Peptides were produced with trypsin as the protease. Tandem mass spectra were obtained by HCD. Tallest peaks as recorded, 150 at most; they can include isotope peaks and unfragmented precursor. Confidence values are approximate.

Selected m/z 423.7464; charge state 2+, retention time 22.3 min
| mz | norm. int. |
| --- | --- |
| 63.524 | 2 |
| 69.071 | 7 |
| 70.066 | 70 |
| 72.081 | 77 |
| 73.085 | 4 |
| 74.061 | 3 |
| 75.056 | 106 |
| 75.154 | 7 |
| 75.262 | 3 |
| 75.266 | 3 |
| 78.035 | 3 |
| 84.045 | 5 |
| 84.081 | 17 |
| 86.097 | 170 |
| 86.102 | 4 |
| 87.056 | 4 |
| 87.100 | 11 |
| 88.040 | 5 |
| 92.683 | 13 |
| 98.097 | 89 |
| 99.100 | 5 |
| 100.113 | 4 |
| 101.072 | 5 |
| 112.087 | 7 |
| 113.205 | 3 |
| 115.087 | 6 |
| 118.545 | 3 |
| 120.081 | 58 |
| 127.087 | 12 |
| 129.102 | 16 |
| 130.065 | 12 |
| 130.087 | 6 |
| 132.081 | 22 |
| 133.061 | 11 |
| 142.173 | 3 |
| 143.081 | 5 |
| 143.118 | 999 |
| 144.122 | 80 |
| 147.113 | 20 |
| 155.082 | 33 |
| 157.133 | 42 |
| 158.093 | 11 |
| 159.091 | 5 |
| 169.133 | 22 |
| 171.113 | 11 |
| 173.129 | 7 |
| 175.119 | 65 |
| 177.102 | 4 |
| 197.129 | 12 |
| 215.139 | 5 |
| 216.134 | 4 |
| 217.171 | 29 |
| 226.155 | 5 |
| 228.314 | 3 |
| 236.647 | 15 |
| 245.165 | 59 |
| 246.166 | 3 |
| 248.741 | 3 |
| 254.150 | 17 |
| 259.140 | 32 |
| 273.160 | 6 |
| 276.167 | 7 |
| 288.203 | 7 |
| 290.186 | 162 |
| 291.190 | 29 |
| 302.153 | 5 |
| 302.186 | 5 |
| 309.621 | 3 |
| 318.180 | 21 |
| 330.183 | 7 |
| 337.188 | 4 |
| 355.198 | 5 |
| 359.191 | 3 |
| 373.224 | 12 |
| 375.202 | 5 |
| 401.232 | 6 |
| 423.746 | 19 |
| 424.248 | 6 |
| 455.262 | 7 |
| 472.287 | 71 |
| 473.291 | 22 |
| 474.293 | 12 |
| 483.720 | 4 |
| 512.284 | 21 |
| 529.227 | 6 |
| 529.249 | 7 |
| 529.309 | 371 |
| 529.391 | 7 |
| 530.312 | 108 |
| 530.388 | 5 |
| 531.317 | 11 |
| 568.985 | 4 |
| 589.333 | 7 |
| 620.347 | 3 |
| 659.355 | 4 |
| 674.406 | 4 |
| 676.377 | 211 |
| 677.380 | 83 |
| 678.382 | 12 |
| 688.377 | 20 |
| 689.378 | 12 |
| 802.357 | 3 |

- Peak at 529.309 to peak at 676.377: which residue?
  A gap of 147.068 fits phenylalanine (F), residue mass 147.068.

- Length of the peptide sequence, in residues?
  7 residues in total.

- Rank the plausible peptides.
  {"[Carbamidomethyl]-IFGPVTR": "85%"}

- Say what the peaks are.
  70.07 immonium P; 72.08 immonium V; 73.09 immonium V M+1; 74.06 immonium T; 86.10 immonium L/I; 87.10 immonium L/I M+1; 112.09 immonium R-NH3; 120.08 immonium F; 127.09 internal GP-CO; 143.12 a1+; 144.12 a1+ M+1; 155.08 internal GP; 158.09 y1-NH3+; 169.13 internal PV-CO; 171.11 b1+; 175.12 y1+; 197.13 internal PV; 236.65 y4++; 254.15 internal GPV; 259.14 y2-NH3+; 276.17 y2+; 290.19 a2+; 291.19 a2+ M+1; 318.18 b2+; 330.18 y6-NH3++; 355.20 internal GPVT; 375.20 b3+; 423.75 prec++; 424.25 prec++ M+1; 455.26 y4-NH3+; 472.29 y4+; 473.29 y4+ M+1; 474.29 y4+ M+2; 512.28 y5-NH3+; 529.31 y5+; 530.31 y5+ M+1; 531.32 y5+ M+2; 659.36 y6-NH3+; 676.38 y6+; 677.38 y6+ M+1; 678.38 y6+ M+2

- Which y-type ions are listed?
  y1, y2, y4, y5 and y6.